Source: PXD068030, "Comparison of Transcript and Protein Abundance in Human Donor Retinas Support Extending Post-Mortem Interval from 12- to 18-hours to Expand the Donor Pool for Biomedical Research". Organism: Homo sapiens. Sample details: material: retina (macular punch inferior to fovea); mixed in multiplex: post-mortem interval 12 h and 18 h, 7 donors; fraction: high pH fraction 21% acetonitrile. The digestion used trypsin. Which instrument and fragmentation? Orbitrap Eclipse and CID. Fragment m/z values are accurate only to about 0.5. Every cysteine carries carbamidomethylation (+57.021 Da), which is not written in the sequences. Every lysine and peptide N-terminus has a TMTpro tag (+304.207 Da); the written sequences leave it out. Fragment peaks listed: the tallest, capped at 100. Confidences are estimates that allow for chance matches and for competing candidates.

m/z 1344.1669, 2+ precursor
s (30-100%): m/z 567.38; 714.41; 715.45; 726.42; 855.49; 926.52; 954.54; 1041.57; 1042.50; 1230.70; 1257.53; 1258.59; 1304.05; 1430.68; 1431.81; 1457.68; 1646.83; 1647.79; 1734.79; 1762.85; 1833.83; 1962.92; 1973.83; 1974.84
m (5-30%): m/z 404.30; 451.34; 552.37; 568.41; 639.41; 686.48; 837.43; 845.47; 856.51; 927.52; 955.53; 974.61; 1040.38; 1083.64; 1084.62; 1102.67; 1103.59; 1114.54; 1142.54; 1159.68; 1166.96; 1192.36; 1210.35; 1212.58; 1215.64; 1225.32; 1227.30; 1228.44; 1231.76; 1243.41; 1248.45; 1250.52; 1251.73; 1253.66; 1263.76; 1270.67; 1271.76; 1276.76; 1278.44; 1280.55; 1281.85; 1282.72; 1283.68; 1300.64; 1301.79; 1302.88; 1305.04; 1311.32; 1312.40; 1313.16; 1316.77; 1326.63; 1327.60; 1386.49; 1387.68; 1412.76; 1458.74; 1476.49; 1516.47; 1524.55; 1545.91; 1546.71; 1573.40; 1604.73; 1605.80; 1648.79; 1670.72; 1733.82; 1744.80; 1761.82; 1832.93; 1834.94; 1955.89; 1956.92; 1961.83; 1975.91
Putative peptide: VYFPDDTDEAFEVESSTK
Conf.: 0.99
PTMs: only the fixed ones | Error: +1.7 ppm | Share of listed intensity explained: 66% | Bonds covered: 16 of 17 | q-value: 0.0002 | Protein's organism: Homo sapiens | Precursor neutral mass: 2686.319 Da | Order not fixed by the main ion series: P4-D5
Peak assignments: b1 at 404.30; y1 at 451.34; y2 at 552.37; b2 at 567.38; b2 M+1 at 568.41; y3 at 639.41; a3 at 686.48; b3 at 714.41; b3 M+1 at 715.45; y4 at 726.42; y5-H2O at 837.43; y5 at 855.49; y5 M+1 at 856.51; b5 at 926.52; b5 M+1 at 927.52; y6 at 954.54; y6 M+1 at 955.53; b6 at 1041.57; b6 M+1 at 1042.50; y7 at 1083.64; y7 M+1 at 1084.62; a7 at 1114.54; b7 at 1142.54; y8 at 1230.70; y8 M+1 at 1231.76; b8 at 1257.53; b8 M+1 at 1258.59; y9 at 1301.79; y9 M+1 at 1302.88; y10-H2O at 1412.76; y10 at 1430.68; y10 M+1 at 1431.81; b10 at 1457.68; b10 M+1 at 1458.74; y11 at 1545.91; b11 at 1604.73; b11 M+1 at 1605.80; y12 at 1646.83; y12 M+1 at 1647.79; b12 at 1733.82; b12 M+1 at 1734.79; y13-NH3 at 1744.80; y13 at 1761.82; y13 M+1 at 1762.85; b13 at 1832.93; y15-H2O at 1955.89; b14 at 1961.83; y15 at 1973.83; y15 M+1 at 1974.84